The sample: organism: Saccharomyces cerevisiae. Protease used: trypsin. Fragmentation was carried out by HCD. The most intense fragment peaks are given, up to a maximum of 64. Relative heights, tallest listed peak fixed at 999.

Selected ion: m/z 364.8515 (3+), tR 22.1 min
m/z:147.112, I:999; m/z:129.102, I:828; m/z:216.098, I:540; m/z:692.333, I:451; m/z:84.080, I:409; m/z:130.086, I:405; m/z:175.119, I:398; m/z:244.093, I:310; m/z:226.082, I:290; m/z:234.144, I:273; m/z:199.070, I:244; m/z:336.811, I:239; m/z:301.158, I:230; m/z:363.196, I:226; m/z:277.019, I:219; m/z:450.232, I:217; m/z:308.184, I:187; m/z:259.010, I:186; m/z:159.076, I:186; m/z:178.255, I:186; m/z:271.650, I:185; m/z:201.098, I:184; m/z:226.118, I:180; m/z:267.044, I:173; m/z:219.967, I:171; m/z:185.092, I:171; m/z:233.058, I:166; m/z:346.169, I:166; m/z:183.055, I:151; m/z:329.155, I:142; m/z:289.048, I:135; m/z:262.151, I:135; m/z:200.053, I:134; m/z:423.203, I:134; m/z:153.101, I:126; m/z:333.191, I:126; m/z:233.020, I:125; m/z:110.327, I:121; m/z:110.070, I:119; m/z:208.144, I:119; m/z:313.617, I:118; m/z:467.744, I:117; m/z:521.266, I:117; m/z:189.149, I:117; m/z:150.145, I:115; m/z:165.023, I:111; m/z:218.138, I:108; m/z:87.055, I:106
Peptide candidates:
- TGNKGNASTSR 99%
Modifications: none; Chemical formula: C41H73N17O18; Theoretical neutral mass: 1091.5319 Da; Precursor mass error: +0.7 ppm; Matched intensity: 23%; Cleavages seen: 7 of 10; Neutral mass: 1091.533 Da
Fragment annotation: y7 at 692.333, imm(K-NH3) at 84.080, y1 at 175.119, y3 at 363.196, y4 at 450.232, b2 at 159.076, y3-NH3 at 346.169, y2 at 262.151, y9 2+ at 467.744, y5 at 521.266, imm(N) at 87.055